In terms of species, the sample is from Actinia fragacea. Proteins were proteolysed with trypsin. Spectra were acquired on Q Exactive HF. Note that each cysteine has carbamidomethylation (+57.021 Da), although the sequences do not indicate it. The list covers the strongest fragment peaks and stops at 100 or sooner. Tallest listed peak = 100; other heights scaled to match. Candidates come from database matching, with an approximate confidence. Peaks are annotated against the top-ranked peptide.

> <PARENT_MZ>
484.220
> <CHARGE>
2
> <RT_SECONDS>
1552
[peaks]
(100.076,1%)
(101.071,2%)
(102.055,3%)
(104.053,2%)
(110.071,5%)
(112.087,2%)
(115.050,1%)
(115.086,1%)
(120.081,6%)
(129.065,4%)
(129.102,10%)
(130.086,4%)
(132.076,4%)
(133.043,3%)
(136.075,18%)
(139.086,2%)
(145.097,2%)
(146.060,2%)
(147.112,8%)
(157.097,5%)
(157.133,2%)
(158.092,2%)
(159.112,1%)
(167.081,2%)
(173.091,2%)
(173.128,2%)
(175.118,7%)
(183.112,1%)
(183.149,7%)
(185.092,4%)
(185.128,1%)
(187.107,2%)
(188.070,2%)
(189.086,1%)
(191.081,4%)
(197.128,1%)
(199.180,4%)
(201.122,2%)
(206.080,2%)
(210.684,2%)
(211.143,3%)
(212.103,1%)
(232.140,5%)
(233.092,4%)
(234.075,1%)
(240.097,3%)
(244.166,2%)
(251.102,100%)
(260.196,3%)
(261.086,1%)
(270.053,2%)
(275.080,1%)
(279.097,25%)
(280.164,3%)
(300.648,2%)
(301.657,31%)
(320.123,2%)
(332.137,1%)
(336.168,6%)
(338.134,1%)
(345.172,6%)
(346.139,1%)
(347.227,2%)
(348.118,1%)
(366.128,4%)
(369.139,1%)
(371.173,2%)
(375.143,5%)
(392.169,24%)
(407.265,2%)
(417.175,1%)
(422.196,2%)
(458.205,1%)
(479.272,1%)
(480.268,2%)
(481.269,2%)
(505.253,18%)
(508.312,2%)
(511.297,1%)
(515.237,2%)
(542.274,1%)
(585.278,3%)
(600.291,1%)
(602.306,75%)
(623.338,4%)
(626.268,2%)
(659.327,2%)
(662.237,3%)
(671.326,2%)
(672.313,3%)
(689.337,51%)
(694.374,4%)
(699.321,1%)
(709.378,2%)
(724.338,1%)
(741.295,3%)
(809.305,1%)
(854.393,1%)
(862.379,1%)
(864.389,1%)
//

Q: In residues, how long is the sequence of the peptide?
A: A total of 8 residues.

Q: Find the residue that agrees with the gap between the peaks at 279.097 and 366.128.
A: gap=87.031; residue=serine (S); residue mass=87.032

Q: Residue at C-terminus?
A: Arginine (R)

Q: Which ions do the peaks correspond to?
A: 175.118 is y1 +R; 505.253 is y4 +VCA; 602.306 is y5 +P; 301.657 is y5 2+; 689.337 is y6 +S; 345.172 is y6 2+; 279.097 is b2 +DY; 366.128 is b3 +S; 158.092 is y1-NH3; 585.278 is y5-NH3; 671.326 is y6-H2O; 672.313 is y6-NH3; 336.168 is y6-H2O 2+; 261.086 is b2-H2O; 348.118 is b3-H2O; 251.102 is a2; 338.134 is a3; 157.097 is int(SP-CO); 167.081 is int(SP-H2O); 185.092 is int(SP); 197.128 is int(PV); 112.087 is immonium R-NH3; 133.043 is immonium C(cam); 136.075 is immonium Y

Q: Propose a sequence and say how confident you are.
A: DYSPVCAR (fairly high, 90%)